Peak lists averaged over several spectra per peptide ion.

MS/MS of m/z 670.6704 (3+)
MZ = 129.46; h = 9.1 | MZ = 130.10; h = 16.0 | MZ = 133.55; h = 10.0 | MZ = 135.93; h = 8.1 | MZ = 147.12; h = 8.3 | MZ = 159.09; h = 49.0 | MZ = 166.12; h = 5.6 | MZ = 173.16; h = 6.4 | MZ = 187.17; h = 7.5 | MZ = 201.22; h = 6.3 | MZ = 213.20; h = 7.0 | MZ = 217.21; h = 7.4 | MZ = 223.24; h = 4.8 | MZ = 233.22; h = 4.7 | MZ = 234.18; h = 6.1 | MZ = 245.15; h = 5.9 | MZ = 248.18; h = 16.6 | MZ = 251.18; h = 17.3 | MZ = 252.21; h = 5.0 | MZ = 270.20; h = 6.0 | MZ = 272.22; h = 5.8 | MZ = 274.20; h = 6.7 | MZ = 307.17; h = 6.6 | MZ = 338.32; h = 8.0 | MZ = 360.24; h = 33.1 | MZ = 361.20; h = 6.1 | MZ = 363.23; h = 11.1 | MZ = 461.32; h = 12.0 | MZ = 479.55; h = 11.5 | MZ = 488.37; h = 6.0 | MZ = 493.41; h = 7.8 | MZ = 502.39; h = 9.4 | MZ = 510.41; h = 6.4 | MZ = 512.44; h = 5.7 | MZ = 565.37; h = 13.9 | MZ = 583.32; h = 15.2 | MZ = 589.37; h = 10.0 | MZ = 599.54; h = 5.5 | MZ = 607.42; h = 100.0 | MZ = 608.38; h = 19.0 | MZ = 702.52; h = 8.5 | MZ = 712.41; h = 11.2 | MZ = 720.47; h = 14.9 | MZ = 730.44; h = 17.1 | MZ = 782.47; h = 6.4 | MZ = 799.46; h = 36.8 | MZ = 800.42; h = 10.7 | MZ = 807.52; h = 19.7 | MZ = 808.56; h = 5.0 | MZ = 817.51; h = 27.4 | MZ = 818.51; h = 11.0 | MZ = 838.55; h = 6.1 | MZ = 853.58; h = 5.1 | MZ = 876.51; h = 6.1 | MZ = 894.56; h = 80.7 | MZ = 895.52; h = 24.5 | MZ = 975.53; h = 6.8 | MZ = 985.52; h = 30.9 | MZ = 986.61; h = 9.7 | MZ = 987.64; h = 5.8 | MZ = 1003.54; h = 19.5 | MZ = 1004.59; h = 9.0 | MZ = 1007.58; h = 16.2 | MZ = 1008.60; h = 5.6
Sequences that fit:
1. SIHSSAFSWISSLPFDTK: 99%
Formula: C93H136N22O28
Theoretical neutral mass: 2008.9894 Da
Share of listed intensity explained: 74%
Labelled peaks: 130.10: y1-NH3, 147.12: y1, 159.09: imm W, 173.16: a2, 201.22: b2, 213.20: b4²⁺, 248.18: y2, 338.32: b3, 363.23: y3, 502.39: b9²⁺, 510.41: y4, 512.44: b5, 565.37: b6-H2O, 583.32: b6, 589.37: y5-H2O, 607.42: y5, 608.38: y5 M+1, 712.41: b7-H2O, 720.47: y6, 730.44: b7, 799.46: b8-H2O, 800.42: b8-H2O M+1, 807.52: y7, 808.56: y7 M+1, 817.51: b8, 818.51: b8 M+1, 876.51: y8-H2O, 894.56: y8, 895.52: y8 M+1, 985.52: b9-H2O, 986.61: b9-H2O M+1, 1003.54: b9, 1004.59: b9 M+1, 1007.58: y9, 1008.60: y9 M+1

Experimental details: Derived from Zea mays. The fragments were produced by HCD. Fragments were measured at unit resolution, so match them within 0.5 m/z.